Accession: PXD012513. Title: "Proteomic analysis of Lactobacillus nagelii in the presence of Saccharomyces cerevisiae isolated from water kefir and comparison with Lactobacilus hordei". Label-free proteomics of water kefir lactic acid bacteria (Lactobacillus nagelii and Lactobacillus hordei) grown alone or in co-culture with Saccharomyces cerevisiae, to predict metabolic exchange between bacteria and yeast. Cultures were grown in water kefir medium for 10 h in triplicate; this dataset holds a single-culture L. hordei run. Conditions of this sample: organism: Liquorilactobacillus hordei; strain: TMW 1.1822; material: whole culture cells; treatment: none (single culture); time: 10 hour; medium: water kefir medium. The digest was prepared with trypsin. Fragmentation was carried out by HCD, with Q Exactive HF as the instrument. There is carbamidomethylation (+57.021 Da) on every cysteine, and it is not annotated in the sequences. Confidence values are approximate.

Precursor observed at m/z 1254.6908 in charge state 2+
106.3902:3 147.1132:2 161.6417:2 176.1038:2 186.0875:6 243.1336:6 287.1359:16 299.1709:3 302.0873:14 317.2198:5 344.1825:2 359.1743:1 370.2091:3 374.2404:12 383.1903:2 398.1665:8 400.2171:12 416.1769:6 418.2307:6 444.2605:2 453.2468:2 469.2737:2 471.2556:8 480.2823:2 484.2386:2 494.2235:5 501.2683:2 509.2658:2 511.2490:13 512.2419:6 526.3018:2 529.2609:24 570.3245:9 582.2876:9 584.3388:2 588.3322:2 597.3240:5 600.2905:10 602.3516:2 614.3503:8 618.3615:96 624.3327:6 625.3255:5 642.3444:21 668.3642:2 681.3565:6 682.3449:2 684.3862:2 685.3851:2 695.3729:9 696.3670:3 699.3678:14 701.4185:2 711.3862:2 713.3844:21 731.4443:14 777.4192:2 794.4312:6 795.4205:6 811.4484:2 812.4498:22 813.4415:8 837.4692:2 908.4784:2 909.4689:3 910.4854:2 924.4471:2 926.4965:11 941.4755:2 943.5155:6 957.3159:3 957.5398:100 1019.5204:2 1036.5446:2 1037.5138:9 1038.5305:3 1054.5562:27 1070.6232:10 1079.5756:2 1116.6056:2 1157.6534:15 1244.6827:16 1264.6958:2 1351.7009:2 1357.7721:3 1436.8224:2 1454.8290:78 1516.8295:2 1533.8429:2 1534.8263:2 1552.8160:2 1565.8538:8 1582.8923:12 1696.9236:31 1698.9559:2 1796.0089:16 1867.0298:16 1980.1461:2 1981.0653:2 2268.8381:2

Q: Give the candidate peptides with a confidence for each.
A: IETGQIAVNQPLSSLPELPFGGIK
How sure: firm

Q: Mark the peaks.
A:
* 147.1132 = y1+
* 186.0875 = int GQ
* 243.1336 = b2+
* 287.1359 = int TGQ
* 299.1709 = int GQI
* 317.2198 = y3+
* 344.1825 = b3+
* 359.1743 = int PFGG
* 370.2091 = int GQIA
* 374.2404 = y4+
* 383.1903 = b4-H2O+
* 400.2171 = int TGQI
* 416.1769 = int ETGQ
* 453.2468 = int NQPL
* 501.2683 = a5+
* 511.2490 = b5-H2O+
* 512.2419 = b5-NH3+
* 529.2609 = b5+
* 614.3503 = a6+
* 618.3615 = y6+
* 624.3327 = b6-H2O+
* 625.3255 = b6-NH3+
* 642.3444 = b6+
* 685.3851 = a7+
* 695.3729 = b7-H2O+
* 696.3670 = b7-NH3+
* 713.3844 = b7+
* 731.4443 = y7+
* 794.4312 = b8-H2O+
* 795.4205 = b8-NH3+
* 812.4498 = b8+
* 908.4784 = b9-H2O+
* 909.4689 = b9-NH3+
* 926.4965 = b9+
* 957.5398 = y9+
* 1036.5446 = b10-H2O+
* 1037.5138 = b10-NH3+
* 1054.5562 = b10+
* 1070.6232 = y10+
* 1157.6534 = y11+
* 1244.6827 = y12+
* 1264.6958 = b12+
* 1357.7721 = y13+
* 1436.8224 = y14-H2O+
* 1454.8290 = y14+
* 1533.8429 = b15-H2O+
* 1534.8263 = b15-NH3+
* 1565.8538 = y15-NH3+
* 1582.8923 = y15+
* 1696.9236 = y16+
* 1796.0089 = y17+
* 1867.0298 = y18+

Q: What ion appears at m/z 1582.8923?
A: You are looking at y15+ at m/z 1582.8923, which corresponds to the last 15 residues (QPLSSLPELPFGGIK), charge 1+.